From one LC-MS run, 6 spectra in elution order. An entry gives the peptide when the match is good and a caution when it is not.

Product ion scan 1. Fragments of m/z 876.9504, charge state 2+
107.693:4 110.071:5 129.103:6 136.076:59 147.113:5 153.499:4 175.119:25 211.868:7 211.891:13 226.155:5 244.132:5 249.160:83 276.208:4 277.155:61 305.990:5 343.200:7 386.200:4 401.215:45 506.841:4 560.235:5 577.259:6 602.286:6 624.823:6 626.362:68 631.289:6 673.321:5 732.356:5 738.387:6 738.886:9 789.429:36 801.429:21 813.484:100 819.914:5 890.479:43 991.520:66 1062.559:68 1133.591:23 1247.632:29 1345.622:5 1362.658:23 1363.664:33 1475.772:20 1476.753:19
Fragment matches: 175.119 (y1+) | 401.215 (y3+) | 626.362 (y5+) | 789.429 (y6+) | 890.479 (y7+) | 991.520 (y8+) | 1062.559 (y9+) | 1133.591 (y10+) | 1247.632 (y11+) | 1362.658 (y12+) | 1475.772 (y13+) | 738.387 (y13++) | 819.914 (y14++) | 277.155 (b2+) | 1345.622 (y12-NH3+) | 602.286 (b5-NH3+) | 673.321 (b6-NH3+) | 249.160 (a2+) | 226.155 (internal PK) | 244.132 (internal AAT) | 136.076 (Imm-Y) | 738.886 (y13++ 13C) | 1363.664 (y12+ 13C)
Possible peptides:
* IYLDNAATTYPKPER via the M+1 peak [99%]
Backbone bonds with an ion: 12 of 14
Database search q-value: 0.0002

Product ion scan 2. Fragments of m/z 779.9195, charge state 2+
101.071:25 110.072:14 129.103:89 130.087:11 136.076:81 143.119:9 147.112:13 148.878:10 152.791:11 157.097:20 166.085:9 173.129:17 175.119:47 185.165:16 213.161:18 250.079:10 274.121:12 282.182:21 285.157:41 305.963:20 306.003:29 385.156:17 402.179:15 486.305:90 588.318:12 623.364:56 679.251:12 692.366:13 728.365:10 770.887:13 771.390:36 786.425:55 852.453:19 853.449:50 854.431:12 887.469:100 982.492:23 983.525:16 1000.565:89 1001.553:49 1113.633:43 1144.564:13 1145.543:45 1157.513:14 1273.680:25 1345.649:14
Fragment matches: 175.119 (y1+) | 486.305 (y4+) | 623.364 (y5+) | 786.425 (y6+) | 887.469 (y7+) | 1000.565 (y8+) | 1113.633 (y9+) | 1273.680 (y10+) | 157.097 (b2+) | 285.157 (b3+) | 692.366 (b12++) | 983.525 (y8-NH3+) | 129.103 (a2+) | 274.121 (internal C(cam)L) | 402.179 (internal QC(cam)L) | 101.071 (Imm-Q) | 110.072 (Imm-H) | 136.076 (Imm-Y)
Possible peptides:
* GVQC(cam)LLTYHPITR via the M+1 peak [99%]
Backbone bonds with an ion: 9 of 12
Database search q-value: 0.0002

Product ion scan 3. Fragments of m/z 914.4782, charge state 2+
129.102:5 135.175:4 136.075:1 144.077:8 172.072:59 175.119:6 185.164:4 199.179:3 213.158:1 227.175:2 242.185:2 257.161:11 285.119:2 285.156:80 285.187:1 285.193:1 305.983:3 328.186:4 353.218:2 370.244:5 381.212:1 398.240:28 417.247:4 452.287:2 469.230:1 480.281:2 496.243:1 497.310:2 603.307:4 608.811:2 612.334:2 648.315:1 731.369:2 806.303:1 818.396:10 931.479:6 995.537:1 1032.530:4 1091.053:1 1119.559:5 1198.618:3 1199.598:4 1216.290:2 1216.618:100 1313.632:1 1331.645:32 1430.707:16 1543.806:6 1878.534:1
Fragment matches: 175.119 (y1+) | 417.247 (y3+) | 603.307 (y5+) | 731.369 (y6+) | 818.396 (y7+) | 931.479 (y8+) | 1032.530 (y9+) | 1119.559 (y10+) | 1216.618 (y11+) | 608.811 (y11++) | 1331.645 (y12+) | 1430.707 (y13+) | 1543.806 (y14+) | 172.072 (b2+) | 285.156 (b3+) | 398.240 (b4+) | 497.310 (b5+) | 612.334 (b6+) | 1198.618 (y11-H2O+) | 1199.598 (y11-NH3+) | 1313.632 (y12-H2O+) | 144.077 (a2+) | 257.161 (a3+) | 370.244 (a4+) | 185.164 (internal IV-CO) | 199.179 (internal II-CO) | 213.158 (internal IV) | 227.175 (internal II) | 328.186 (internal IVD)
Possible peptides:
* (cam)-GGIIVDPSTLSQGELER [70%]

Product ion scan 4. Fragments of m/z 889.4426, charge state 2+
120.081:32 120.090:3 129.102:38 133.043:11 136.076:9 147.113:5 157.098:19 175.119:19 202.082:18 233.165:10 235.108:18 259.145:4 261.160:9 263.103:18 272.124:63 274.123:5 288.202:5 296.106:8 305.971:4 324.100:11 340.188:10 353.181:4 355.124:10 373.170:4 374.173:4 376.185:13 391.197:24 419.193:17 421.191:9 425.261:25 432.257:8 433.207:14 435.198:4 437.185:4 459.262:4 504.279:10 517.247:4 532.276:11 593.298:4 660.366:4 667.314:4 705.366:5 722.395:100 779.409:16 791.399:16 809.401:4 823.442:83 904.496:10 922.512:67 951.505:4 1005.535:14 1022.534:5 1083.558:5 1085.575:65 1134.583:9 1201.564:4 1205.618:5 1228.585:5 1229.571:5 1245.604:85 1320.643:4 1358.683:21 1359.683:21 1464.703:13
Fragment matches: 175.119 (y1+) | 288.202 (y2+) | 425.261 (y3+) | 722.395 (y6+) | 823.442 (y7+) | 922.512 (y8+) | 1085.575 (y9+) | 1245.604 (y10+) | 1358.683 (y11+) | 157.098 (b2+) | 272.124 (b3+) | 419.193 (b4+) | 532.276 (b5+) | 705.366 (y6-NH3+) | 904.496 (y8-H2O+) | 1228.585 (y10-NH3+) | 129.102 (a2+) | 391.197 (a4+) | 504.279 (a5+) | 233.165 (internal FL-CO) | 235.108 (internal DF-CO) | 261.160 (internal FL) | 263.103 (internal DF) | 274.123 (internal LC(cam)) | 296.106 (internal C(cam)Y-CO) | 324.100 (internal C(cam)Y) | 376.185 (internal DFL) | 421.191 (internal FLC(cam)) | 435.198 (internal PAEH) | 437.185 (internal LC(cam)Y) | 120.081 (Imm-F) | 133.043 (Imm-C(cam)) | 136.076 (Imm-Y) | 1359.683 (y11+ 13C)
Possible peptides:
* GVDFLC(cam)YVTPAEHLR via the M+1 peak [99%]
Backbone bonds with an ion: 11 of 14
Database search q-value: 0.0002

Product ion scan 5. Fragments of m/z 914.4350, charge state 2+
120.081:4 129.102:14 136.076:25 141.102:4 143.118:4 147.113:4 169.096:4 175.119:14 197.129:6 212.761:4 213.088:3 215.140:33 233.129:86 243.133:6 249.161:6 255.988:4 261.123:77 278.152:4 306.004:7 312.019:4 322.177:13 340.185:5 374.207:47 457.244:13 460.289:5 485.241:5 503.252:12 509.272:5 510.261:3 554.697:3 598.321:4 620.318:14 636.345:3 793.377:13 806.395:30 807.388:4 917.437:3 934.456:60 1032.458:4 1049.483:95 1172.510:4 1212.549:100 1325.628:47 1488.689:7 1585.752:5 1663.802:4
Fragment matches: 175.119 (y1+) | 460.289 (y4+) | 620.318 (y5+) | 806.395 (y6+) | 934.456 (y7+) | 1049.483 (y8+) | 1212.549 (y9+) | 1325.628 (y10+) | 1488.689 (y11+) | 1585.752 (y12+) | 793.377 (y12++) | 243.133 (b2+) | 340.185 (b3+) | 503.252 (b4+) | 917.437 (y7-NH3+) | 1032.458 (y8-NH3+) | 322.177 (b3-H2O+) | 485.241 (b4-H2O+) | 598.321 (b5-H2O+) | 215.140 (a2+) | 233.129 (internal PY-CO) | 261.123 (internal PY) | 374.207 (internal LPY) | 136.076 (Imm-Y)
Possible peptides:
* ELPYLYN(deam)QWC(cam)SVVR [99%]
Mass error: -5.9 ppm
Backbone bonds with an ion: 10 of 13
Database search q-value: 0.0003

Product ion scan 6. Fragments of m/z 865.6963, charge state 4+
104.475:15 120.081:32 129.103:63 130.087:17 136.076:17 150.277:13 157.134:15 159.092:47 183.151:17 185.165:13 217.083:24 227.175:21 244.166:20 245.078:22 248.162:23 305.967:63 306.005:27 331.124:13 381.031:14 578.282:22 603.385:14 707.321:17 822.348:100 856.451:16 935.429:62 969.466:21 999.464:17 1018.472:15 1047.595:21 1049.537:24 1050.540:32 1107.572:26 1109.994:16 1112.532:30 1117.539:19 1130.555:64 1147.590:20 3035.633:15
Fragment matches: 248.162 (y2+) | 578.282 (y5+) | 707.321 (y6+) | 822.348 (y7+) | 935.429 (y8+) | 1147.590 (y10+) | 1130.555 (b10+) | 129.103 (y1-H2O+) | 130.087 (y1-NH3+) | 1107.572 (y20-NH3++) | 999.464 (b9-H2O+) | 1112.532 (b10-H2O+) | 217.083 (internal ES) | 227.175 (internal LL) | 245.078 (internal DE) | 331.124 (internal SQD) | 136.076 (Imm-Y)
Possible peptides:
* VNSIHDYSTIPTLTEANKNLVVLLDESQDTK via the M+2 peak [20%]
* VNSIHDYSTIPTLTEANKN(deam)LVVLLDESQDTK via the M+1 peak [20%]
* VNSIHDYSTIPTLTEAN(deam)KNLVVLLDESQDTK via the M+1 peak [15%]
The extra dalton could be deamidation or an isotope peak.

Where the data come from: Sample organism: Clostridioides difficile 630. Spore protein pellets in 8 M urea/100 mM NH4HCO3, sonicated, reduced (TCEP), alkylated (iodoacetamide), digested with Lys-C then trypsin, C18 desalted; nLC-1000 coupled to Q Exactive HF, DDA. Proteins were cut into peptides with trypsin. Instrument: Q Exactive HF; fragmentation: HCD.